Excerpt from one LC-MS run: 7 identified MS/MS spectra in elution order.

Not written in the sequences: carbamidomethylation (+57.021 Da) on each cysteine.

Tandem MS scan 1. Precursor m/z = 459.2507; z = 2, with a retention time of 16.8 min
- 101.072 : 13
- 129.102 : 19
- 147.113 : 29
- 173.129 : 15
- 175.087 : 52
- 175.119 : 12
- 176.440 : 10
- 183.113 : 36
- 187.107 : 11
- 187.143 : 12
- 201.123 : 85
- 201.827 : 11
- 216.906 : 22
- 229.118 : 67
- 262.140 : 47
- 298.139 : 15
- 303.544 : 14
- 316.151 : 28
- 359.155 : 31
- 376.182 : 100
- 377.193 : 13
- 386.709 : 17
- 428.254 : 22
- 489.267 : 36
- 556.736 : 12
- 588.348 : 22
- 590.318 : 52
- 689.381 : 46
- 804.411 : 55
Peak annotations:
129.10	y1-H2O
147.11	y1
201.12	a2
229.12	b2
262.14	y2
298.14	internal DVT-H2O
316.15	internal DVT
359.16	y3-NH3
376.18	y3
428.25	internal VTIN
489.27	y4
590.32	y5
689.38	y6
804.41	y7
Call: IDVTINDK
Estimated confidence: firm

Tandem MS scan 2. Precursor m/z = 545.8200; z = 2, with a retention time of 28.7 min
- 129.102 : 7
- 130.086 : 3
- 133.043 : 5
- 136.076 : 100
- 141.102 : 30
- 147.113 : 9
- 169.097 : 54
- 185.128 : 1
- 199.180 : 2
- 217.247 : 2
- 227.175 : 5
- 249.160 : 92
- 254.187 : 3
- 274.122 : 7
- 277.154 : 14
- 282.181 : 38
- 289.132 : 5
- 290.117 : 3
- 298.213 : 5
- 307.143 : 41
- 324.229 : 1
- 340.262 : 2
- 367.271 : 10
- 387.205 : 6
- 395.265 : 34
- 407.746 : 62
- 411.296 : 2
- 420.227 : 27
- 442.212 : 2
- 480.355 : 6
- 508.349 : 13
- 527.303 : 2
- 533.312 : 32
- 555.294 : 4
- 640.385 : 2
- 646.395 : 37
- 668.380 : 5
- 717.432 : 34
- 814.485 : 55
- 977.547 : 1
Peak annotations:
129.10	y1-H2O
130.09	y1-NH3
133.04	imm. C(cam)
136.08	imm. Y
141.10	internal PA-CO
147.11	y1
169.10	internal PA
185.13	internal AI
199.18	internal IL-CO
227.18	internal IL
249.16	a2
274.12	internal LC
277.15	b2
282.18	internal PAI
289.13	y2-H2O
290.12	y2-NH3
298.21	internal AIL
307.14	y2
340.26	internal ILL
387.21	internal LLC
395.27	internal PAIL
407.75	y7++
411.30	internal AILL
420.23	y3
508.35	internal PAILL
533.31	y4
646.40	y5
668.38	internal PAILLC
717.43	y6
814.49	y7
977.55	y8
Call: IYPAILLCK
Estimated confidence: firm

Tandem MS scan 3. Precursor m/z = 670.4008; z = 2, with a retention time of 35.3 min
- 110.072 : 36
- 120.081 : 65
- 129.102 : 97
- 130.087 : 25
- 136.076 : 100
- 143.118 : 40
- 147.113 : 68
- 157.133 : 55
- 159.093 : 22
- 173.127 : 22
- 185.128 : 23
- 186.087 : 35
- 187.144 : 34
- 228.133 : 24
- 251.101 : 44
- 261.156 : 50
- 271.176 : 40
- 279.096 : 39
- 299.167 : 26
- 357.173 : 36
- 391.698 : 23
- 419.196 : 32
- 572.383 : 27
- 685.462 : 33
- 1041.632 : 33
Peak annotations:
129.10	y1-H2O
130.09	y1-NH3
147.11	y1
186.09	b3
228.13	internal GGI
261.16	y2
572.38	y5
685.46	y6
1041.63	y9
Call: AGGINEILVLVNK
Estimated confidence: firm

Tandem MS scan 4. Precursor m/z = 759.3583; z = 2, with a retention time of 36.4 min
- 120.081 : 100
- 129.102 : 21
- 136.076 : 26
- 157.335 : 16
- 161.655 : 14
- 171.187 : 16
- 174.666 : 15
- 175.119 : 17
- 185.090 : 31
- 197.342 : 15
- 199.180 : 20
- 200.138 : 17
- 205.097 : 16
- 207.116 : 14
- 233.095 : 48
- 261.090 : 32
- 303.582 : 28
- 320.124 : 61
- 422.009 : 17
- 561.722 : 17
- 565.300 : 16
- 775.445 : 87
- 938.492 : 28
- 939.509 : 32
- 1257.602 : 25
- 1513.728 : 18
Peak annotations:
120.08	imm. F
136.08	imm. Y
175.12	y1
205.10	internal FG
233.10	a2
261.09	b2
565.30	y4
775.45	y6
938.49	y7
1257.60	y10
Call: EMFGDYPILNYR
Estimated confidence: good

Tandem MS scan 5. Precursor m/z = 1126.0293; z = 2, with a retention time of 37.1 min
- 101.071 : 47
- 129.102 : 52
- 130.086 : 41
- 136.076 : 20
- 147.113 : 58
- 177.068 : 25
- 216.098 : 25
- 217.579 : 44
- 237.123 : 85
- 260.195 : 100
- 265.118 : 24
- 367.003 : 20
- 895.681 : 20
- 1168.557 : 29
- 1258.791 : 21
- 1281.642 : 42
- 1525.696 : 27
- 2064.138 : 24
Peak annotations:
101.07	imm. Q
129.10	y1-H2O
130.09	y1-NH3
136.08	imm. Y
147.11	y1
216.10	internal QS
237.12	a2
260.20	y2
265.12	b2
1168.56	y9
1281.64	y10
1525.70	y12
Call: TYQSFVEDIPRDYFDDLK
Estimated confidence: good

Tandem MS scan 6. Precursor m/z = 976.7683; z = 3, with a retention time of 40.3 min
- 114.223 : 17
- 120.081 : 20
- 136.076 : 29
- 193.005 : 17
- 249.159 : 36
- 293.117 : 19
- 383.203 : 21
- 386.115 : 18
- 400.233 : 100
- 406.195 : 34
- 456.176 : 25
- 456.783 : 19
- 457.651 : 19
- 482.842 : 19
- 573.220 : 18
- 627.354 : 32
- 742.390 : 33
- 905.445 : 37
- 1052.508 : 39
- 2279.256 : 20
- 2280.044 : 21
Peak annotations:
120.08	imm. F
136.08	imm. Y
249.16	a2
383.20	y3-NH3
400.23	y3
406.20	b3
456.18	internal YEY
627.35	y5
742.39	y6
905.45	y7
1052.51	y8
Call: IYEYICNLEECNQFFYDNLPQR
Estimated confidence: good

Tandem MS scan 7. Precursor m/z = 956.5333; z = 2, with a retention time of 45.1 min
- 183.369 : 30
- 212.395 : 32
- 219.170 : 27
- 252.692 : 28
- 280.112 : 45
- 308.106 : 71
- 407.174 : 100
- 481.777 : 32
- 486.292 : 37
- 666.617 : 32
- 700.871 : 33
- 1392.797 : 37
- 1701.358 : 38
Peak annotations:
280.11	a2
308.11	b2
407.17	b3
486.29	y4
1392.80	y12
Call: CFVIPLNNLLEIPLEK
Estimated confidence: good

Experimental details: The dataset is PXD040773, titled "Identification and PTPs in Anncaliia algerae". Organism(s): Anncaliia algerae. Experimental condition: material: purified polar tubes from germinated spores; extract: sequential extract: 2.5% SDS, then 2.5% SDS with 100 mM DTT. Enzyme: trypsin. Fragment spectra were generated by HCD and measured on Q Exactive HF.